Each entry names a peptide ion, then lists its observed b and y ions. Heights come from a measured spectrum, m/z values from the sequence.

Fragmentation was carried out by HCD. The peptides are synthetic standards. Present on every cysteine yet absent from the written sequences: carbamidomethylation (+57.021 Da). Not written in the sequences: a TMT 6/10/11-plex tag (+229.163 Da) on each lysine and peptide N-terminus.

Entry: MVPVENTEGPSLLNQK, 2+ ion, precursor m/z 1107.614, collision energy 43
[
> [361.211, 100] b1
> [460.279, 43] b2
> [376.276, 15] y1
> [618.377, 14] y3
> [504.334, 10] y2
> [731.461, 8] y4
> [656.400, 6] b4
> [785.443, 5] b5
> [1028.630, 4] y7
> [1085.652, 4] y8
> [557.332, 3] b3
> [844.545, 3] y5
> [899.486, 3] b6
> [1129.576, 2] b8
> [931.577, 1] y6
> [1000.534, 1] b7
> [1186.598, 1] b9
> [1214.694, 1] y9
]

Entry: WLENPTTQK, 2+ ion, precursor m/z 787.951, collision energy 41
[
> [416.250, 100] b1
> [658.376, 52] b3
> [803.482, 47] y5
> [376.276, 40] y1
> [529.334, 40] b2
> [772.419, 37] b4
> [605.382, 25] y3
> [504.334, 24] y2
> [917.525, 10] y6
> [706.430, 9] y4
> [1046.568, 5] y7
> [970.520, 4] b6
> [1159.652, 4] y8
> [869.472, 3] b5
> [1071.567, 2] b7
]

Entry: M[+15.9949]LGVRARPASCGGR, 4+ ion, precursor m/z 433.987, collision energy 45
[
> [704.314, 100] y7
> [289.162, 86] y3
> [175.119, 75] y1
> [536.225, 64] y5
> [449.193, 63] y4
> [466.230, 36] y9^2+
> [607.262, 35] y6
> [377.206, 33] b1
> [232.140, 19] y2
> [415.219, 17] y12^3+
> [452.914, 13] y13^3+
> [352.661, 11] y7^2+
> [430.711, 9] y8^2+
> [225.100, 8] y4^2+
> [490.290, 8] b2
> [547.311, 7] b3
> [544.281, 6] y10^2+
> [396.212, 5] y11^3+
> [363.189, 4] y10^3+
> [268.616, 2] y5^2+
> [401.744, 2] b5^2+
> [520.276, 2] b13^3+
]

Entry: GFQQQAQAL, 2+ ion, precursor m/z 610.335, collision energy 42
[
> [562.319, 100] b3
> [434.260, 84] b2
> [690.377, 55] b4
> [818.436, 31] b5
> [132.102, 20] y1
> [889.473, 14] b6
> [287.192, 11] b1
> [203.139, 9] y2
> [1017.531, 3] b7
]

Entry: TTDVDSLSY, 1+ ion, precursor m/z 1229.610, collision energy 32
[
> [761.388, 100] b5
> [547.292, 89] b3
> [848.420, 56] b6
> [961.504, 30] b7
> [1048.536, 22] b8
> [646.361, 21] b4
> [331.218, 12] b1
> [432.266, 10] b2
]

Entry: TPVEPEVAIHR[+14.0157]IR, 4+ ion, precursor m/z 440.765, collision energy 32
[
> [552.835, 100] y9^2+
> [527.339, 49] b3
> [331.218, 44] b1
> [439.788, 32] y7^2+
> [504.309, 30] y8^2+
> [368.893, 25] y9^3+
> [656.382, 16] b4
> [390.254, 9] y6^2+
> [617.357, 9] y10^2+
> [175.119, 7] y1
> [288.203, 3] y2
> [354.735, 3] y5^2+
> [298.193, 2] y4^2+
> [428.271, 2] b2
> [595.379, 2] y4
> [779.500, 1] y6
]

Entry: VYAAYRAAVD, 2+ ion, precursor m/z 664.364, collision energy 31
[
> [597.845, 100] b9^2+
> [329.239, 80] b1
> [548.311, 73] b8^2+
> [999.489, 64] y9
> [477.274, 54] b6^2+
> [634.376, 52] b4
> [492.302, 26] b2
> [836.426, 25] y8
> [563.339, 20] b3
> [233.113, 16] y2
> [797.440, 14] b5
> [765.389, 12] y7
> [512.792, 10] b7^2+
> [304.150, 7] y3
> [1095.615, 7] b8
> [694.352, 6] y6
> [375.187, 5] y4
]

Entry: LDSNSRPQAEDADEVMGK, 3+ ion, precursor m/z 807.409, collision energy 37
[
> [721.857, 100] b11^2+
> [814.889, 79] b13^2+
> [458.281, 60] b2
> [879.411, 56] b14^2+
> [564.338, 53] y3
> [433.297, 52] y2
> [792.449, 42] y5
> [978.513, 38] y7
> [376.276, 29] y1
> [981.973, 27] y16^2+
> [663.406, 25] y4
> [928.945, 21] b15^2+
> [451.748, 19] b6^2+
> [343.254, 18] b1
> [659.356, 15] b4
> [907.476, 15] y6
> [994.465, 15] b16^2+
> [1039.487, 12] y17^2+
> [1093.540, 12] y8
> [746.388, 8] b5
> [881.436, 6] y14^2+
> [545.313, 5] b3
> [664.344, 5] b10^2+
]

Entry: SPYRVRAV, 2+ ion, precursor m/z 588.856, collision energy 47
[
> [317.202, 100] b1
> [577.318, 39] b3
> [345.224, 25] y3
> [494.798, 22] b6^2+
> [444.293, 20] y4
> [367.213, 18] b4^2+
> [860.510, 17] y7
> [832.488, 16] b5
> [189.123, 10] y2
> [118.086, 9] y1
> [414.255, 8] b2
> [430.759, 8] y7^2+
> [530.317, 8] b7^2+
> [600.394, 6] y5
> [733.419, 5] b4
]

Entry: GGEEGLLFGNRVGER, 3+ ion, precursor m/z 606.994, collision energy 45
[
> [659.320, 100] b5
> [175.119, 72] y1
> [772.404, 39] b6
> [473.256, 35] b3
> [602.298, 29] b4
> [460.251, 15] y4
> [361.183, 13] y3
> [885.488, 11] b7
> [344.213, 8] b2
> [287.192, 6] b1
> [609.341, 6] y11^2+
> [822.931, 4] b14^2+
> [467.746, 3] y8^2+
> [524.288, 3] y9^2+
> [673.862, 3] y12^2+
> [787.417, 3] y7
> [934.485, 3] y8
> [1032.556, 3] b8
> [304.162, 2] y2
> [308.680, 2] y5^2+
> [394.212, 2] y7^2+
> [730.395, 2] y6
> [1047.569, 2] y9
> [181.095, 1] y3^2+
> [680.365, 1] b11^2+
> [766.894, 1] y14^2+
> [1203.621, 1] b10
> [1217.675, 1] y11
]